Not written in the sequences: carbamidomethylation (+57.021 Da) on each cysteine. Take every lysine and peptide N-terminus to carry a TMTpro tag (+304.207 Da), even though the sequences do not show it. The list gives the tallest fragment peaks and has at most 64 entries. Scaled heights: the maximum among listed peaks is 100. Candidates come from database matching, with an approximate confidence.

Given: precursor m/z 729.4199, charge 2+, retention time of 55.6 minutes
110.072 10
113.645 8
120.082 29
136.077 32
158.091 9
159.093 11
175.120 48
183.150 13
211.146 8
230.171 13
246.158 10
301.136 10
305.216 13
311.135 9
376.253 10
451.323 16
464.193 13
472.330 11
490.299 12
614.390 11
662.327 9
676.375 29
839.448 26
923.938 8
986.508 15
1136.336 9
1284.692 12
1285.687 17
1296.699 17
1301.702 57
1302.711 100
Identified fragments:
m/z 175.120: y1+
m/z 246.158: y2+
m/z 472.330: y4+
m/z 376.253: b1+
m/z 490.299: b2+
m/z 676.375: b3+
m/z 839.448: b4+
m/z 986.508: b5+
m/z 158.091: y1-NH3+
m/z 464.193: internal-NWY
m/z 120.082: imm. F
m/z 136.077: imm. Y
m/z 159.093: imm. W
m/z 305.216: tag ion
First choice: ANWYFLLAR
Chance of being right: 99%
PTMs: only the fixed ones | Elemental formula: C65[13C]7H105N15[15N]2O15 | Matched intensity: 45% | Backbone bonds with an ion: 7 of 8 | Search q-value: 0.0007 | Protein match: Medium-chain specific acyl-CoA dehydrogenase, mitochondrial (Acadm, P45952) | Measured neutral mass: 1456.825 Da

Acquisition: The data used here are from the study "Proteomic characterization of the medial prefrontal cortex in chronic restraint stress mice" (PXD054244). The material is from Mus musculus. Proteolytic enzyme: trypsin. MS used: Orbitrap Fusion Lumos.